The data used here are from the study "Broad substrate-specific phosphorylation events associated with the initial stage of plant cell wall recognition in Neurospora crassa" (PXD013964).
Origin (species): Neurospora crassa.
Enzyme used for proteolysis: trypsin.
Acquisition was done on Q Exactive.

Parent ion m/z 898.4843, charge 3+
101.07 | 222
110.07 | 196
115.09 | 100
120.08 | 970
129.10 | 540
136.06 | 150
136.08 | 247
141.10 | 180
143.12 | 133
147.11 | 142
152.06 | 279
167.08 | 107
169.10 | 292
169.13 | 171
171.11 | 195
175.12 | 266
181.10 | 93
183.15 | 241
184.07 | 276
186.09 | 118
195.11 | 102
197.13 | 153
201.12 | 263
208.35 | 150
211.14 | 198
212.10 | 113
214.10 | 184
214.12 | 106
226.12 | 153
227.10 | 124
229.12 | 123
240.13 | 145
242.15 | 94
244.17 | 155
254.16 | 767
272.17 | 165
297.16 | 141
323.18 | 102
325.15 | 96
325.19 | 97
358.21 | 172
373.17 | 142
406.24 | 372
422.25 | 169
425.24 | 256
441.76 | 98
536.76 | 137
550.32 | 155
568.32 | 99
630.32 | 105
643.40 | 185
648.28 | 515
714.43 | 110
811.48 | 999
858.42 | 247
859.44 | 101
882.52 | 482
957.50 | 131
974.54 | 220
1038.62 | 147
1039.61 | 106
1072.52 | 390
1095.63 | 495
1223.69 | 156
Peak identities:
* 147.11 = y1 +K
* 244.17 = y2 +P
* 643.40 = y6
* 714.43 = y7 +A
* 811.48 = y8 +P
* 406.24 = y8²⁺
* 882.52 = y9 +A
* 441.76 = y9²⁺
* 1038.62 = y11 +GV
* 1095.63 = y12 +G
* 1223.69 = y13 +Q
* 129.10 = y1-H2O
* 214.12 = internal GGV
* 226.12 = internal GAP
* 240.13 = internal APA
* 297.16 = internal APAG
* 325.19 = internal VGAP
* 425.24 = internal PLVD
* 568.32 = internal PAGVSR
* 101.07 = Q immonium
Ranked matches:
1. ERRPS[+79.9663]VGAPLVDIQGGVAPAGVSRPK | probable, 90%
Modifications: phosphorylation on S5; Calculated monoisotopic mass: 2692.4174 Da; Matched intensity: 36%; Bond coverage: 9 of 25; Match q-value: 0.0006; Protein match: Alpha-1,4 glucan phosphorylase (NCU07027, Q7S9A9); Location: 13-38; Taxon: Neurospora crassa